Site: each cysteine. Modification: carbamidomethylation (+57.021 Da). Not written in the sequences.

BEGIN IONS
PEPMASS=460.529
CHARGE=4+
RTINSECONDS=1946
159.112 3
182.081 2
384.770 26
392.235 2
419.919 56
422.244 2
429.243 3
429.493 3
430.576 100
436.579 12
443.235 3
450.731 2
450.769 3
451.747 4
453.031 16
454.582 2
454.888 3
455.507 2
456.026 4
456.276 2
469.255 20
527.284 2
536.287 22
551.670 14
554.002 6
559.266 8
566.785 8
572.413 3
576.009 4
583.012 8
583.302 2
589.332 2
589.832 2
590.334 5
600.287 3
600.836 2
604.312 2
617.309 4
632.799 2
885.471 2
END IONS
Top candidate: SVTKKPDLSDPVLKAKL (tentative, 60%)
Peak identities: {"y5": 572.413, "y7^2": 384.770, "y15^3": 551.670, "b10^2": 536.287, "b10-18^2": 527.284, "a2": 159.112, "p-18^4": 456.026, "p-17^4": 456.276}

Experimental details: Material from Chlamydomonas reinhardtii was analysed. Sample conditions: run type: fraction series; strain: UTEX 90; material: whole-cell native extract; treatment: DSSO crosslinking (0.5 mM, 1 hour); extract: size exclusion chromatography fraction of native extract; fraction: SEC fraction 14. Enzyme: chymotrypsin. For these measurements the instrument was Orbitrap Fusion Lumos and fragmentation was done by CID.